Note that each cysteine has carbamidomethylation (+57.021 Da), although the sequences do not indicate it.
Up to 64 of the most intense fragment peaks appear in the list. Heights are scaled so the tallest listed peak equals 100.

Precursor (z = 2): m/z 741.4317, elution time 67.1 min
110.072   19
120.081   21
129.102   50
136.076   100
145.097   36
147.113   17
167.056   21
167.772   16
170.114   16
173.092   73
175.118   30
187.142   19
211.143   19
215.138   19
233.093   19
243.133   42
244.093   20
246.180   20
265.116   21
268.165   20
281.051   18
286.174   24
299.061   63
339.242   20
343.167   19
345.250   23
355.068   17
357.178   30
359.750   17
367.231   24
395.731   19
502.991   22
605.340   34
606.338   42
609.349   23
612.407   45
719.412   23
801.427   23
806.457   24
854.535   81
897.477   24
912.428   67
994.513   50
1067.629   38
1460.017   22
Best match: TALENVIEGPLVVK
Certainty: near certain, 99%
Mods: none
Elemental formula: C67H116N16O21
Intensity explained: 35%
Cleavages seen: 8 of 13
Precursor neutral mass: 1480.849 Da
Ions assigned: 147.113 [y1 +K], 246.180 [y2 +V], 345.250 [y3 +V], 612.407 [y6 +GPL], 854.535 [y8 +IE], 1067.629 [y10 +NV], 173.092 [b2 +TA], 286.174 [b3 +L], 129.102 [y1-H2O], 268.165 [b3-H2O], 145.097 [a2], 357.178 [internal LEN], 367.231 [internal GPLV]

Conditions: Proteins were cut into peptides with trypsin. Acquisition details: instrument Q Exactive, fragmentation HCD.